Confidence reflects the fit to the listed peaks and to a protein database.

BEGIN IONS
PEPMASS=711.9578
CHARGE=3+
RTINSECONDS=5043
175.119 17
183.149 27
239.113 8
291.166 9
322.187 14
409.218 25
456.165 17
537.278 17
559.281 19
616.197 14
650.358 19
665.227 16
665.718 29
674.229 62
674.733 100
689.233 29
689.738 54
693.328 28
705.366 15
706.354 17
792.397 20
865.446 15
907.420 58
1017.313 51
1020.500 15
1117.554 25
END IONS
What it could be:
* HTGC[Carbamidomethyl]C[Carbamidomethyl]GDNDPIDVC[Carbamidomethyl]EIGSK 99%
Calculated mass: 2132.8561 Da
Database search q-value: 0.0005
Protein: Inorganic pyrophosphatase (PPA1, Q15181)
Organism: Homo sapiens
Order not shown by the fragments: H1-T2, G3-C4, G6-D9, C14-I16, G17-K19
Ion assignments: 239.11 is b2, 291.17 is y3, 456.17 is b4, 559.28 is y10 2+, 616.20 is b5, 693.33 is y6, 792.40 is y7, 907.42 is y8, 1017.31 is b9, 1020.50 is y9, 1117.55 is y10

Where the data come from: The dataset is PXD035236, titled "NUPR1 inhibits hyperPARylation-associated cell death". Species of origin: Homo sapiens. Sample conditions: strain: MiaPaCa-2; material: cell lysate immunoprecipitate; genotype: GFP-NUPR1 overexpression; treatment: control (complete DMEM); time: 24 h; extract: anti-GFP immunoprecipitation (GFP-Trap). Protease: trypsin. Spectra were acquired by HCD fragmentation; the instrument was Q Exactive Plus.